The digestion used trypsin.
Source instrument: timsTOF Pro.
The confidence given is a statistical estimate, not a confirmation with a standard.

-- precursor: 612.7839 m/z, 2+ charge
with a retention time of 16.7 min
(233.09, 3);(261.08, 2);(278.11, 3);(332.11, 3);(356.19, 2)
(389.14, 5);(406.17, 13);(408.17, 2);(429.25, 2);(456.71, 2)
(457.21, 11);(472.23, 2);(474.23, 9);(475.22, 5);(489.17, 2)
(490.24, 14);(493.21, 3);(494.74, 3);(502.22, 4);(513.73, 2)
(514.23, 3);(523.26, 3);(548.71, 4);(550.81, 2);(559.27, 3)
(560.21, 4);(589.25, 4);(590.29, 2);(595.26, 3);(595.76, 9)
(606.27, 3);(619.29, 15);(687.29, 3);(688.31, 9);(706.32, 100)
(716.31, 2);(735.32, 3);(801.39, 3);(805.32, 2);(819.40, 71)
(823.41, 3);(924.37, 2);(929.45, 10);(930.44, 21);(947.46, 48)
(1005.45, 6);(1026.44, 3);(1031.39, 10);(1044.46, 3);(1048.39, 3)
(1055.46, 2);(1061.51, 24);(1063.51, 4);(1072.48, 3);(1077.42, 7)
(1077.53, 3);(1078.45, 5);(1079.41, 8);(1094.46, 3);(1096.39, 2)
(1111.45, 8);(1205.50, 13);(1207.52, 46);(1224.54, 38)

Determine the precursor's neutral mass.
(m/z − 1.00728) × 2 = 1223.553 Da.

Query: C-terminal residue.
K, lysine.

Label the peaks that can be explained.
490.24	y4
619.29	y5
706.32	y6
819.40	y7
947.46	y8
474.23	y8^2
1061.51	y9
278.11	b2
406.17	b3
735.32	b6
1078.45	b9
472.23	y4-H2O
688.31	y6-H2O
801.39	y7-H2O
929.45	y8-H2O
930.44	y8-NH3
1044.46	y9-NH3
261.08	b2-NH3
389.14	b3-NH3
502.22	b4-NH3
589.25	b5-NH3
356.19	int(NQL)

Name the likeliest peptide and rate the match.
{"YNQLSEDLDK": "99%"}

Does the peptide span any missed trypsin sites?
No missed sites.

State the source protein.
GTPase activating protein (PDIGIT_LOCUS8905, A0A9W4UI94), residues 210 to 219.

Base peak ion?
It is y6 at m/z 706.32: the last 6 residues (SEDLDK), charge 1+.